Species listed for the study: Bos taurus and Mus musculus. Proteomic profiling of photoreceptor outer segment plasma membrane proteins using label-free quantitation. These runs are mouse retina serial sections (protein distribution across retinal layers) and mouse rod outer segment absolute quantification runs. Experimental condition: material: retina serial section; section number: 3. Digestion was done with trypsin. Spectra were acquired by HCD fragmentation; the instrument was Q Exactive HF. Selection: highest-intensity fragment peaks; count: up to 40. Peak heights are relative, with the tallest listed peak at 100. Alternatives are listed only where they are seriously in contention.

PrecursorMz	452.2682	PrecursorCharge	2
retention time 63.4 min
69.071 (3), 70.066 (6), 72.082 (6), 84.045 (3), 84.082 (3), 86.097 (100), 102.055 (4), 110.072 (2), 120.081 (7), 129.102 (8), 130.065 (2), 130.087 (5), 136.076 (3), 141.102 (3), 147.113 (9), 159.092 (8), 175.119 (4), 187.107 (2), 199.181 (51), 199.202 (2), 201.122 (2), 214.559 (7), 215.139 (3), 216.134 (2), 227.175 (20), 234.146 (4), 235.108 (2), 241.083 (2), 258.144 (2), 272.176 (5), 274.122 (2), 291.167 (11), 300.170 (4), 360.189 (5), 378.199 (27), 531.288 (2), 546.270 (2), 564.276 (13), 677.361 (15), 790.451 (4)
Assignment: ILLWSGSK (99%)
Modified residues: none
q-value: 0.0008
Residues the ladder does not order: none
Labelled peaks: [(86.097, "imm. L/I"), (199.181, "a2"), (378.199, "y4"), (227.175, "b2"), (677.361, "y6"), (564.276, "y5"), (291.167, "y3"), (147.113, "y1"), (129.102, "y1-H2O"), (159.092, "imm. W"), (272.176, "internal-LW-CO"), (130.087, "y1-NH3"), (360.189, "y4-H2O"), (234.146, "y2"), (790.451, "y7"), (300.170, "internal-LW"), (84.082, "imm. K-NH3"), (216.134, "y2-H2O"), (546.270, "y5-H2O")]